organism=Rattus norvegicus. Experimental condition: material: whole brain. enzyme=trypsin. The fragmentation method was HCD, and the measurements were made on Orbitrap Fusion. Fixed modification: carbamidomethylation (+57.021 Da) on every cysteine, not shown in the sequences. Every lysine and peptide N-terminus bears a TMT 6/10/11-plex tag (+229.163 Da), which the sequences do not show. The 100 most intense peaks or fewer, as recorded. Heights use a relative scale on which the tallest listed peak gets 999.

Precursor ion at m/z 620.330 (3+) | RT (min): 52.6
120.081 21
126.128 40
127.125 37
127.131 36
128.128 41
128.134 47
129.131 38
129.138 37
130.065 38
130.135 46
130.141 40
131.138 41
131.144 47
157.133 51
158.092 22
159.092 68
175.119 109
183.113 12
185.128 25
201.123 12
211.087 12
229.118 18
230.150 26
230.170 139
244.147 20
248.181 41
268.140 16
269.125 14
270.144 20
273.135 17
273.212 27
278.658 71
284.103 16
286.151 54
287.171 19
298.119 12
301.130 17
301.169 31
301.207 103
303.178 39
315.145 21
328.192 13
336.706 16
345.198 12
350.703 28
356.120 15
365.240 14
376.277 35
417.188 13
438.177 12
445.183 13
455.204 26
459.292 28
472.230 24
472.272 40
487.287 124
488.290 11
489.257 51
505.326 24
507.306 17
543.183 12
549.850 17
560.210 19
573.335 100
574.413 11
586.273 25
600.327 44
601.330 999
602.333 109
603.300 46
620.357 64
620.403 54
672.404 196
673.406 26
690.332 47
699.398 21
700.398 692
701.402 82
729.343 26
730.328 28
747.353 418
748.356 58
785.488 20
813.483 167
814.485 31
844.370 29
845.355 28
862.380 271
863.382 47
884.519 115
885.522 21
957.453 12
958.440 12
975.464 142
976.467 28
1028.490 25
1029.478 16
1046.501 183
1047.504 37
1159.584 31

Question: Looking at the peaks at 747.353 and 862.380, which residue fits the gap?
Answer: The distance between the peaks is 115.027, which fits the residue mass of aspartate (D), 115.027.

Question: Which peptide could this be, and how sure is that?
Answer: AWNVLALDGSNWQR (confidence 99%)

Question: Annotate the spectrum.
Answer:
* 126.128 = reporter ion
* 127.125 = reporter ion
* 127.131 = reporter ion
* 128.128 = reporter ion
* 128.134 = reporter ion
* 129.131 = reporter ion
* 129.138 = reporter ion
* 130.135 = reporter ion
* 130.141 = reporter ion
* 131.138 = reporter ion
* 131.144 = reporter ion
* 157.133 = internal-LA-CO
* 158.092 = y1-NH3
* 159.092 = immonium W
* 175.119 = y1
* 185.128 = internal-LA
* 201.123 = internal-LD-CO
* 229.118 = internal-LD
* 230.170 = tag ion
* 273.135 = internal-WN-CO
* 273.212 = a1
* 286.151 = y2-NH3
* 301.130 = internal-WN
* 301.207 = b1
* 303.178 = y2
* 315.145 = internal-WQ
* 445.183 = internal-GSNW
* 459.292 = a2
* 472.230 = y3-NH3
* 487.287 = b2
* 488.290 = b2 iso1
* 489.257 = y3
* 573.335 = a3
* 586.273 = y4-NH3
* 601.330 = b3
* 602.333 = b3 iso1
* 603.300 = y4
* 672.404 = a4
* 673.406 = a4 iso1
* 690.332 = y5
* 700.398 = b4
* 701.402 = b4 iso1
* 729.343 = y6-H2O
* 730.328 = y6-NH3
* 747.353 = y6
* 748.356 = y6 iso1
* 785.488 = a5
* 813.483 = b5
* 814.485 = b5 iso1
* 844.370 = y7-H2O
* 845.355 = y7-NH3
* 862.380 = y7
* 863.382 = y7 iso1
* 884.519 = b6
* 885.522 = b6 iso1
* 957.453 = y8-H2O
* 958.440 = y8-NH3
* 975.464 = y8
* 976.467 = y8 iso1
* 1028.490 = y9-H2O
* 1029.478 = y9-NH3
* 1046.501 = y9
* 1047.504 = y9 iso1
* 1159.584 = y10

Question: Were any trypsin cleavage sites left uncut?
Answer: None were missed.

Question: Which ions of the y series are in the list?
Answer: y1, y2, y3, y4, y5, y6, y7, y8, y9 and y10.